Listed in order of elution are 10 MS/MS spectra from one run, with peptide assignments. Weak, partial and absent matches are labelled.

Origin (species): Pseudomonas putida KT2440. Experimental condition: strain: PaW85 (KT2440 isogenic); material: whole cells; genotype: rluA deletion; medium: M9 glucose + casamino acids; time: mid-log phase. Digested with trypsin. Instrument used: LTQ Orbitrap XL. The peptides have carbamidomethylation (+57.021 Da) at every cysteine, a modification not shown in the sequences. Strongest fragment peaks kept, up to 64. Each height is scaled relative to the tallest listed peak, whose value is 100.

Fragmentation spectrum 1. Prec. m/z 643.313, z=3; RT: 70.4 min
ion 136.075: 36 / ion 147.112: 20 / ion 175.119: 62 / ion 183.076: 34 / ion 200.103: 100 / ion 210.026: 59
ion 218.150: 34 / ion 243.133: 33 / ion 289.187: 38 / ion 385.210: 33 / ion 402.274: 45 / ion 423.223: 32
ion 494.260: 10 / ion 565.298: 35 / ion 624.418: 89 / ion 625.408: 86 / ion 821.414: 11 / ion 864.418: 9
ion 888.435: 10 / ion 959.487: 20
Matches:
1) AQYQKEASAEQQAAFEK with an M+1 precursor, probability 0.90
Calculated monoisotopic mass: 1925.9119 Da
Backbone bonds with an ion: 6 of 16
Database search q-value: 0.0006
Protein: SMc04008-like domain-containing protein (PP_4633, Q88E35)
Matched peaks: imm. Y 136.075, y(1) 147.112, b(2)-NH3 183.076, b(2) 200.103, y(3) 423.223, y(4) 494.260, y(5) 565.298, y(7) 821.414, y(15)++ 864.418

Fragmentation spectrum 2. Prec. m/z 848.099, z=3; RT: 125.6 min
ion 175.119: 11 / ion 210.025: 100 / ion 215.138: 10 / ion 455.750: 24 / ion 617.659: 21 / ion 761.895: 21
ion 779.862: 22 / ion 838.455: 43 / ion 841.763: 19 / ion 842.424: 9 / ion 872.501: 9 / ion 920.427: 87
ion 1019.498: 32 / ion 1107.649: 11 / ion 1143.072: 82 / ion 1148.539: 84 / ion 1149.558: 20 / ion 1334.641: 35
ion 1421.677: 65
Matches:
1) GAKGTLELNVHSSVEVTEESGELR with an M+1 precursor, probability 0.90
Calculated monoisotopic mass: 2540.2718 Da
Backbone bonds with an ion: 8 of 23
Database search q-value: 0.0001
Protein: Large ribosomal subunit protein uL6 (rplF, Q88QM0)
Matched peaks: y(1) 175.119, int. TL 215.138, b(15)++ 761.895, y(14)++ 779.862, precursor-H2O+++ 841.763, y(8) 920.427, y(9) 1019.498, y(21)++ 1143.072, y(10) 1148.539, y(12) 1334.641, y(13) 1421.677

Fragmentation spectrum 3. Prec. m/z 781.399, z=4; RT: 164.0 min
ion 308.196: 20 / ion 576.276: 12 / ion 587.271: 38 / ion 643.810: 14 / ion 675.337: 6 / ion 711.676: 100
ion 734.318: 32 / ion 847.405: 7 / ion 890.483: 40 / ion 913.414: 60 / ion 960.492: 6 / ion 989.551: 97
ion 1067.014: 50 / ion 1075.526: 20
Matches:
1) VLHLQNQGVPPIPAMN(deam)GAAHDLIAEQCAR with an M+1 precursor, probability 0.90
Calculated monoisotopic mass: 3120.5597 Da
Backbone bonds with an ion: 7 of 28
Protein: Poly(A) polymerase I (pcnB, Q88DX1)
Matched peaks: int. PPI 308.196, y(20)+++ 711.676, y(6) 734.318, y(7) 847.405, b(8) 890.483, y(17)++ 913.414, y(8) 960.492, b(9) 989.551, y(20)++ 1067.014, y(9) 1075.526

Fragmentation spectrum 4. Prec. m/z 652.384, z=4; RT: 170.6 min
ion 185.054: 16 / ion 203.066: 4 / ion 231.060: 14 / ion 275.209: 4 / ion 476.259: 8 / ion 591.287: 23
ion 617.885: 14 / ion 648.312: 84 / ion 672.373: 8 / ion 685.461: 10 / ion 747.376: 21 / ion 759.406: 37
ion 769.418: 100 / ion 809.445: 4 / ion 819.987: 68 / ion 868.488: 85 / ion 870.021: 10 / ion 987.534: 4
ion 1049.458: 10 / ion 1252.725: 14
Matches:
1) LVRVEGDVVGAYLHGNKIGAVVVLK with an M+1 precursor, probability 0.45
2) LVRVEGDVVGAYLHGNKIGVAVVLK with an M+1 precursor, probability 0.15
3) other, probability 0.40
Another sequence also explains some of the peaks.
Matched peaks, taking the likeliest candidate: y(12)++ 617.885, y(7) 685.461, b(7) 769.418, y(16)++ 819.987, b(8) 868.488

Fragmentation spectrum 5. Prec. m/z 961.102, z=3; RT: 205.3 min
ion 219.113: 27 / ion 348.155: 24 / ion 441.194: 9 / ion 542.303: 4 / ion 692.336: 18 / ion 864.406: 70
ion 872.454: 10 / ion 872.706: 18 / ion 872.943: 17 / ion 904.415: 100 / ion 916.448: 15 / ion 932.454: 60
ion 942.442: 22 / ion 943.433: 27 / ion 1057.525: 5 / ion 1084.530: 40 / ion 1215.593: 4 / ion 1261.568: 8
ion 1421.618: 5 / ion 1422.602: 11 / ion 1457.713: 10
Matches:
1) MAM(ox)IDRNWGWGSPVDEIPDFGEPSR with an M+3 precursor, probability 0.35
2) M(ox)AMIDRNWGWGSPVDEIPDFGEPSR with an M+3 precursor, probability 0.20
3) other, probability 0.45
Too few site-determining ions to place the modification firmly.
Matched peaks, taking the likeliest candidate: int. PVDE 441.194, y(6) 692.336, y(8) 904.415, y(11) 1261.568, b(12) 1421.618

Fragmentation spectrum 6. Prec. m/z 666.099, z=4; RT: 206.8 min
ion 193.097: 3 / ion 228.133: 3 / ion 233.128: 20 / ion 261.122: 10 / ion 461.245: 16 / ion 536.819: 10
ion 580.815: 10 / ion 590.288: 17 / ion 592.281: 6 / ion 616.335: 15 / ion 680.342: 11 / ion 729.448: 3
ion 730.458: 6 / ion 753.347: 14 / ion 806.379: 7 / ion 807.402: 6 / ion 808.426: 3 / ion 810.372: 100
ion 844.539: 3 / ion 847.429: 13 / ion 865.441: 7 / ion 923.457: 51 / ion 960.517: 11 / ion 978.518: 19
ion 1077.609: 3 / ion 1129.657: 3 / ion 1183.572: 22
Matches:
1) ELVEHSIGLVTALNPYIGYENATR with an M+2 precursor, probability 0.85
2) ELVEHSIGLVTALN(deam)PYIGYENATR with an M+1 precursor, probability 0.05
Deamidation and a 13C precursor both add about 1 Da.
Calculated monoisotopic mass: 2658.3653 Da
Backbone bonds with an ion: 9 of 23
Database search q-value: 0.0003
Protein: Aspartate ammonia-lyase (aspA, Q88C45)
Matched peaks, taking the likeliest candidate: int. LN 228.133, int. PY-CO 233.128, int. PY 261.122, y(4) 461.245, b(11)-H2O++ 580.815, y(5) 590.288, b(12)-H2O++ 616.335, y(6) 753.347, b(7) 808.426, y(7) 810.372, b(8)-H2O 847.429, b(8) 865.441, y(8) 923.457, b(9)-H2O 960.517, b(9) 978.518, y(10) 1183.572

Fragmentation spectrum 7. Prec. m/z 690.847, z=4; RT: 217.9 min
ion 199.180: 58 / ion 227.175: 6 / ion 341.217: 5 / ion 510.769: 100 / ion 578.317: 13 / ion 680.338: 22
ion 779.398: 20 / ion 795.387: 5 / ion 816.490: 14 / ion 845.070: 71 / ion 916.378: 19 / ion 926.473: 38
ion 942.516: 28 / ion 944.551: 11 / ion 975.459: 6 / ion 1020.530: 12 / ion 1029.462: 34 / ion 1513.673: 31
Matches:
1) IIPYRGSWLDFEFDPKDCVFVR with an M+1 precursor, probability 0.60
2) other, probability 0.40
Matched peaks: a(2) 199.180, b(2) 227.175, y(8)++ 510.769, y(6) 795.387, y(20)+++ 845.070, y(8) 1020.530

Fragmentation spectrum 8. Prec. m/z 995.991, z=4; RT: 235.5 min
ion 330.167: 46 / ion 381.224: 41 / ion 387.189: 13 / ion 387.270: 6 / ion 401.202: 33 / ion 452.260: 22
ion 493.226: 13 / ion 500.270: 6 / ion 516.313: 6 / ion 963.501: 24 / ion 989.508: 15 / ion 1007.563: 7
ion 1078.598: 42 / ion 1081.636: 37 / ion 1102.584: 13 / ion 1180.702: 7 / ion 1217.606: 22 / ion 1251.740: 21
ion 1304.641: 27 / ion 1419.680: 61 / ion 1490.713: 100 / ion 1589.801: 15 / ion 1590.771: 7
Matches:
1) SLEYVDQESTLITERFESLCDNASIASQQVLAPHK with an M+2 precursor, probability 0.55
2) other, probability 0.45
Matched peaks: b(3) 330.167, y(3) 381.224, y(4) 452.260, b(4) 493.226, y(9) 1007.563, y(10) 1078.598

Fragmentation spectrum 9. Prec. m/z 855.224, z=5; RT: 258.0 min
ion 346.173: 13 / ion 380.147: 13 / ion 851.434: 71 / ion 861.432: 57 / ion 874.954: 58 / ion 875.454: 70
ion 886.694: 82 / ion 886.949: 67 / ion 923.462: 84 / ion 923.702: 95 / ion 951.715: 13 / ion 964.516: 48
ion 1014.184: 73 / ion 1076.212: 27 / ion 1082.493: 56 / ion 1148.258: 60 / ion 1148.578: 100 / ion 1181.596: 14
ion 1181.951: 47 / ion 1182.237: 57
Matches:
1) SEYSLFTSESVSEGHPDKIADQISDAVLDAIIAQDKYAR with an M+3 precursor, probability 0.60
2) other, probability 0.40
Matched peaks: b(3) 380.147, y(7) 851.434, y(16)++ 874.954, y(16)++ isotope 875.454, y(8) 964.516, y(33)+++ 1181.596

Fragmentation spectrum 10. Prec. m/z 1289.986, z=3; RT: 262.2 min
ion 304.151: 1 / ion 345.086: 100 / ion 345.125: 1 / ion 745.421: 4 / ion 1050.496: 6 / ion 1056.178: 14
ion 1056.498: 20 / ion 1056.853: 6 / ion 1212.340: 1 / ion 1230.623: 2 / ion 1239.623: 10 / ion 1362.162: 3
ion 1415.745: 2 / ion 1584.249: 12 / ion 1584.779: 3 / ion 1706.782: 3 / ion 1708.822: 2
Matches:
1) VGDKVVFGPYSGSNTVKVDGEDLLVM(ox)AENEILAVVEG with an M+2 precursor, probability 0.25
2) VGDKVVFGPYSGSN(deam)TVKVDGEDLLVM(ox)AENEILAVVEG with an M+1 precursor, probability 0.20
3) VGDKVVFGPYSGSNTVKVDGEDLLVM(ox)AEN(deam)EILAVVEG with an M+1 precursor, probability 0.10
4) other, probability 0.45
Deamidation and a 13C precursor both add about 1 Da.
Matched peaks, taking the likeliest candidate: y(3) 304.151, b(7) 745.421, b(24)-NH3++ 1230.623, b(26)++ 1362.162